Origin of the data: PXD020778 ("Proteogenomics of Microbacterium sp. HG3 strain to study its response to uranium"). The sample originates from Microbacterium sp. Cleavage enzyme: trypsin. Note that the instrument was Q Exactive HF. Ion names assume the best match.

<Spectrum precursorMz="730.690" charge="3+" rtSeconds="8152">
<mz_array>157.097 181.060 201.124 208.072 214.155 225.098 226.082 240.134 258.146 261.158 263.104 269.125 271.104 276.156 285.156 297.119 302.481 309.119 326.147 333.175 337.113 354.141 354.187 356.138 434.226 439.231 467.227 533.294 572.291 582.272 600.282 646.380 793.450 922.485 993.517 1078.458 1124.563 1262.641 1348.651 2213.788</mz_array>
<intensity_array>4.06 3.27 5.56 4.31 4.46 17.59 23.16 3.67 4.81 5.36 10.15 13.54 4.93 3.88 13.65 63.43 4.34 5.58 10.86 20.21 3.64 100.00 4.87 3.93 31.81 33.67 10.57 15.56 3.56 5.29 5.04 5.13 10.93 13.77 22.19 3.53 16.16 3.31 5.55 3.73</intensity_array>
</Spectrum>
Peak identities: 201.124 internal IS, 208.072 b2-H2O, 225.098 internal SH, 226.082 b2, 258.146 y2-H2O, 261.158 internal IF, 263.104 internal FD, 269.125 a3, 276.156 y2, 297.119 b3, 326.147 a4, 333.175 y3, 337.113 b4-NH3, 354.141 b4, 356.138 internal SHM, 434.226 y4, 439.231 a5, 467.227 b5, 533.294 y5, 646.380 y6, 793.450 y7, 922.485 y8, 993.517 y9, 1124.563 y10, 1348.651 y12
Best match: (pyro)-QNAGIFDISHMAEFLVTGEK 99%
PTMs: cyclisation to pyroglutamate on the N-terminus; Explained intensity: 86%; Bonds covered: 14 of 19; Observed mass: 2189.048 Da; Order not shown by the fragments: Q1-N2, F6-I8, S9-H10, E19-K20